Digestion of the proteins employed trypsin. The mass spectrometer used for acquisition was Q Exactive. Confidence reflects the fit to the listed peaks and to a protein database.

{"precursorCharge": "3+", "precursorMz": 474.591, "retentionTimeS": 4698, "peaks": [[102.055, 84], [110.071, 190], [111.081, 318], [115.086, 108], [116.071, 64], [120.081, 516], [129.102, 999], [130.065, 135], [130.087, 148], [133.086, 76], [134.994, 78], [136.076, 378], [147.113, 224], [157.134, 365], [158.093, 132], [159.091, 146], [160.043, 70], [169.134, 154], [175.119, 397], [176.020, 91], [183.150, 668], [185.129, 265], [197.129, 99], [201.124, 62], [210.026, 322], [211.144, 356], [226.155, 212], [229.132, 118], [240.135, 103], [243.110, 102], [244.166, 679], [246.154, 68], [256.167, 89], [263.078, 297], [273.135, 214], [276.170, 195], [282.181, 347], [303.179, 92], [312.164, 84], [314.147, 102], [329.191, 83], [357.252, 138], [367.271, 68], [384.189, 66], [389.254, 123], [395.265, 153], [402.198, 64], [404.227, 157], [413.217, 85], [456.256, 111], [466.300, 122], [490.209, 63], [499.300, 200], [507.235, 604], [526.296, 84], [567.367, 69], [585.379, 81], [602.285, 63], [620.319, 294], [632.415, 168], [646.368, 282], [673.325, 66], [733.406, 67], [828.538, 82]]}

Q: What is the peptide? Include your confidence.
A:
* VNQAIYLICTGAR, probability 0.99

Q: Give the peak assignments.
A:
- 136.08: immonium Y
- 158.09: y1-NH3
- 175.12: y1
- 229.13: y2-NH3
- 246.15: y2
- 303.18: y3
- 314.15: internal NQA
- 404.23: y4
- 413.22: b4
- 490.21: y5-NH3
- 507.24: y5
- 526.30: b5
- 620.32: y6
- 733.41: y7